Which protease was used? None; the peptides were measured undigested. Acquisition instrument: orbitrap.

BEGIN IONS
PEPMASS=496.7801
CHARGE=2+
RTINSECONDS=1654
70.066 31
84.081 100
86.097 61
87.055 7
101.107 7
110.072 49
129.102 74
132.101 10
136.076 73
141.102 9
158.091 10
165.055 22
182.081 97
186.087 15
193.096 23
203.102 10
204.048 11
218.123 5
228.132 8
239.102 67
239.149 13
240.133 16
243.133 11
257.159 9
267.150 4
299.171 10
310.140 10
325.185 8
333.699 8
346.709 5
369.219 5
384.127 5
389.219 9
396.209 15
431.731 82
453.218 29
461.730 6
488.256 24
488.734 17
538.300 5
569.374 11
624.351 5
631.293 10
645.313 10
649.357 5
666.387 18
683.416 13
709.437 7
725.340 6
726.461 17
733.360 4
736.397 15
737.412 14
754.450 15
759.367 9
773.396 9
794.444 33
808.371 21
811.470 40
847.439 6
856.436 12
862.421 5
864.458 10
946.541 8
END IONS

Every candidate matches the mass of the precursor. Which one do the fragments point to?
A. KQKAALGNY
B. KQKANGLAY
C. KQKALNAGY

C
Matched b and y ions by option: 5 for A, 5 for B and 10 for C.

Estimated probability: 0.99
Peak assignments: 84.081 (immonium K-NH3) | 86.097 (immonium L/I) | 87.055 (immonium N) | 101.107 (a1) | 136.076 (immonium Y) | 158.091 (internal NA-CO) | 182.081 (y1) | 186.087 (internal NA) | 228.132 (internal LN) | 239.102 (y2) | 239.149 (b2-H2O) | 240.133 (b2-NH3) | 257.159 (b2) | 299.171 (internal ALN) | 310.140 (y3) | 333.699 (b6-NH3++) | 369.219 (b7-NH3++) | 569.374 (b5) | 666.387 (b6-NH3) | 683.416 (b6) | 726.461 (a7) | 736.397 (y7) | 754.450 (b7) | 794.444 (b8-NH3) | 811.470 (b8) | 847.439 (y8-NH3) | 864.458 (y8)